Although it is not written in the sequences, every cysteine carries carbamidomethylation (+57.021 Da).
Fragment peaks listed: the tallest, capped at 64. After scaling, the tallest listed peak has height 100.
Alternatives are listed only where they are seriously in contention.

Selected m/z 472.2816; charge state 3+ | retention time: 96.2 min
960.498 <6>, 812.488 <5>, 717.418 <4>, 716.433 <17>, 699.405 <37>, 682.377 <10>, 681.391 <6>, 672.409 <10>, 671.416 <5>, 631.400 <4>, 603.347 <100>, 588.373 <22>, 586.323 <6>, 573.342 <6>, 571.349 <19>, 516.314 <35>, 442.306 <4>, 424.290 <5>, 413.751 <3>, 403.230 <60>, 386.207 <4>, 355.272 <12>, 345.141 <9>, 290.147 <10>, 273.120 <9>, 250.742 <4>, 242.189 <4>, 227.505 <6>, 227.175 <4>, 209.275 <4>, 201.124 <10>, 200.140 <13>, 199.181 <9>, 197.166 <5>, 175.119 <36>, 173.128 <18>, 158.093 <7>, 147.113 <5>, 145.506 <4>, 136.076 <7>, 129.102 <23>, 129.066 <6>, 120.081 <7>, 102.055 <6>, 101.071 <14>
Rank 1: KLISEQLSIIDR (prob. 99%)
Formula: C62H111N17O20; Precursor mass error: +2.7 ppm; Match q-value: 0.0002; Organism: Saccharomyces cerevisiae; Observed mass: 1413.823 Da
Peak identities:
101.071 Imm-Q
102.055 Imm-E
158.093 y1-NH3+
173.128 internal-IS-CO
175.119 y1+
199.181 internal-LI-CO
201.124 internal-IS
227.175 internal-LI
242.189 b2+
273.120 y2-NH3+
290.147 y2+
345.141 internal-SEQ
355.272 b3+
386.207 y3-NH3+
403.230 y3+
424.290 b4-H2O+
442.306 b4+
516.314 y4+
571.349 b5+
586.323 y5-NH3+
603.347 y5+
681.391 b6-H2O+
682.377 b6-NH3+
699.405 b6+
716.433 y6+
812.488 b7+

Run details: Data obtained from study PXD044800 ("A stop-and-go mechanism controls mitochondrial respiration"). Taxonomy: Saccharomyces cerevisiae. Experimental condition: material: mitochondria. The protein sample was treated with trypsin for digestion. Instrument used: Orbitrap Exploris 480.